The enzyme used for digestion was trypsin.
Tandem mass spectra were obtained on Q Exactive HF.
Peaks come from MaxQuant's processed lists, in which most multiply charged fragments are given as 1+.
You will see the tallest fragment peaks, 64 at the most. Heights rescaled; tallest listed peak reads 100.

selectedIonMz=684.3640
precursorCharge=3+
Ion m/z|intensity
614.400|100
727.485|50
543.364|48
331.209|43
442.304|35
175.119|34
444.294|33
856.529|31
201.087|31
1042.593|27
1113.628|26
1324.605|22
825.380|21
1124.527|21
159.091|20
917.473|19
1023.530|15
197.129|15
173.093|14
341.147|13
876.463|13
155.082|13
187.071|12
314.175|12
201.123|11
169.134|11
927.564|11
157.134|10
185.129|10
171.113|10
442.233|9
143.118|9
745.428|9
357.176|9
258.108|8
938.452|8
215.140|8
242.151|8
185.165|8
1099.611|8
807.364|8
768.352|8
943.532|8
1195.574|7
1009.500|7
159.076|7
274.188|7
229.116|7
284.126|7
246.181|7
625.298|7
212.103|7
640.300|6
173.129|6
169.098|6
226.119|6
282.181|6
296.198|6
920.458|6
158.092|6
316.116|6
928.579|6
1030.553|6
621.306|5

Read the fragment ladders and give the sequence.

A precursor at m/z 684.3640 with charge 3+ means a neutral mass of 2050.070 Da.

For the y series, read from the C-terminus and start from water plus a proton (19.018):
y1 175.119: +156.101 = R
y2 274.188: +99.069 = V
y3 331.209: +57.021 = G
y4 444.294: +113.085 = L/I
y5 543.364: +99.070 = V
y6 614.400: +71.036 = A
y7 727.485: +113.085 = L/I
y8 856.529: +129.044 = E
y9 927.564: +71.035 = A
y10 1042.593: +115.029 = D
y11 1113.628: +71.035 = A
How far from the last y ion to MH+? 937.45 = unidentified residues

b series, N-terminal residue first, counted from a proton (1.007):
b2 201.087: +200.080 = a gap (could be A + E, in either order)
b3 314.175: +113.088 = L/I
b 768.352: +454.177 = unidentified residues
b 825.380: +57.028 = G
b 938.452: +113.072 = L/I
b 1009.500: +71.048 = A
b 1124.527: +115.027 = D
b 1324.605: +200.078 = a gap (could be A + E, in either order)

These steps get as far as [200.080 Da]L[454.177 Da]GLADAELAVLGVR, leaving the gaps open. Each L may be isoleucine.

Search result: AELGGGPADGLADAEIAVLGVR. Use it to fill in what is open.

200.080: AE, 200.080 by calculation
454.177: GGGPAD, 454.181 by calculation
The peptide's calculated mass is 2050.069 Da.

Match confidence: 99%
Annotation: 614.400 y6+ | 727.485 y7+ | 543.364 y5+ | 331.209 y3+ | 175.119 y1+ | 444.294 y4+ | 856.529 y8+ | 201.087 b2+ | 1042.593 y10+ | 1113.628 y11+ | 1324.605 b15+ | 825.380 b10+ | 1124.527 b13+ | 173.093 a2+ | 341.147 int GPAD | 155.082 int GP | 187.071 int AD | 314.175 b3+ | 927.564 y9+ | 157.134 int LA-CO | 185.129 int LA | 171.113 int LG | 143.118 int LG-CO | 357.176 int ELGG | 258.108 int ADA | 938.452 b11+ | 242.151 int GLA | 807.364 b10-H2O+ | 768.352 b9+ | 1009.500 b12+ | 159.076 int AD-CO | 274.188 y2+ | 284.126 int PAD | 212.103 int GGP | 169.098 int PA | 226.119 int GPA | 920.458 b11-H2O+ | 158.092 y1-NH3+ | 316.116 int DAE